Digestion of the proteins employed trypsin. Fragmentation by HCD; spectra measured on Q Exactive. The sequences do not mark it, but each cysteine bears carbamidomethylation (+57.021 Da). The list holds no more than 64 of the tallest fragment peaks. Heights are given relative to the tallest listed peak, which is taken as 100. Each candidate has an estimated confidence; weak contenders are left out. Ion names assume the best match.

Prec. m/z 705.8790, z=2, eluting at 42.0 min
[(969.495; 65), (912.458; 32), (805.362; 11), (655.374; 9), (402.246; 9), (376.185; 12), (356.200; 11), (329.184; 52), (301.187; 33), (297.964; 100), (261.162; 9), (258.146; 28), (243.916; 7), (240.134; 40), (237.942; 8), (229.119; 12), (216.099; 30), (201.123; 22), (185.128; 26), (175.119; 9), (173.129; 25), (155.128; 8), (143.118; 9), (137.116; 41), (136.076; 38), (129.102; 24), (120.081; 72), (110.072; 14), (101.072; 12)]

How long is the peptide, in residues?
The peptide has 14 residues.

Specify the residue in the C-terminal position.
Lysine, written K.

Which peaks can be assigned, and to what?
[(155.128, "y1 +K[+8.0142]"), (356.200, "y3 +NS"), (655.374, "y6 +VSL"), (912.458, "y8 +PC"), (969.495, "y9 +G"), (201.123, "b2 +IS"), (258.146, "b3 +G"), (329.184, "b4 +A"), (137.116, "y1-H2O"), (240.134, "b3-H2O"), (173.129, "a2"), (301.187, "a4"), (216.099, "internal SGA")]

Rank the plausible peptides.
- ISGAIGPCVSLNSK[+8.0142]	0.99

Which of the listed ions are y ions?
y1, y3, y6, y8 and y9.

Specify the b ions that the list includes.
b2, b3 and b4.

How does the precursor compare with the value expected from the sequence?
Calculated m/z 705.8787 implies an error of +0.5 ppm.